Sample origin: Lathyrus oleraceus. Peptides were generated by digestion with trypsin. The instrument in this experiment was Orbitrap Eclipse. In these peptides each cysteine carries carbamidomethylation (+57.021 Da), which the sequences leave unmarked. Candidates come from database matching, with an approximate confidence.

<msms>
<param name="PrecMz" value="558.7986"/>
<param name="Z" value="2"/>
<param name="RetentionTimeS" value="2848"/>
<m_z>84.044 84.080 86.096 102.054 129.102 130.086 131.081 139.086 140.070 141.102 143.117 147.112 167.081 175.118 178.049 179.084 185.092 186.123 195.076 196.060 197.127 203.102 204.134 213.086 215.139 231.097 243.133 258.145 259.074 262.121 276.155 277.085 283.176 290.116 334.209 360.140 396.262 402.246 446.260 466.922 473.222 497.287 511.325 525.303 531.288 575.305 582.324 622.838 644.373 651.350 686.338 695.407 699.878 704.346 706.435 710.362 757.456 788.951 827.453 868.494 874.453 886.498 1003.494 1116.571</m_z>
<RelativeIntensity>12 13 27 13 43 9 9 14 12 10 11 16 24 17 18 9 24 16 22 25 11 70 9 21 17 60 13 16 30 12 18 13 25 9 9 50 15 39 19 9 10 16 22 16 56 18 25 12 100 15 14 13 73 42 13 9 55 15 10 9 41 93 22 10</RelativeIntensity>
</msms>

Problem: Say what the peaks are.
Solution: y1 +R = 175.12, y4 +GVA = 402.25, y5 +E = 531.29, y6 +L = 644.37, y7 +I = 757.46, y8 +E = 886.50, b2 +TE = 231.10, b3 +E = 360.14, b4 +I = 473.22, y8-H2O = 868.49, b2-H2O = 213.09, a2 = 203.10, Imm-E-H2O = 84.04, Imm-L/I = 86.10, Imm-E = 102.05

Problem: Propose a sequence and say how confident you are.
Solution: TEEILEGVAR
Match confidence: very high

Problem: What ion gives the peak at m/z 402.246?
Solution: At m/z 402.246 the ion is y4, which denotes the last 4 residues (GVAR), charge 1+.

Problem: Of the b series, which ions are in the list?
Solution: b2, b3 and b4.

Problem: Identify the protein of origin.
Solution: Proteasome subunit alpha type-3 (KIW84_011480, A0A9D5BF16, Pisum sativum), residues 167 to 176.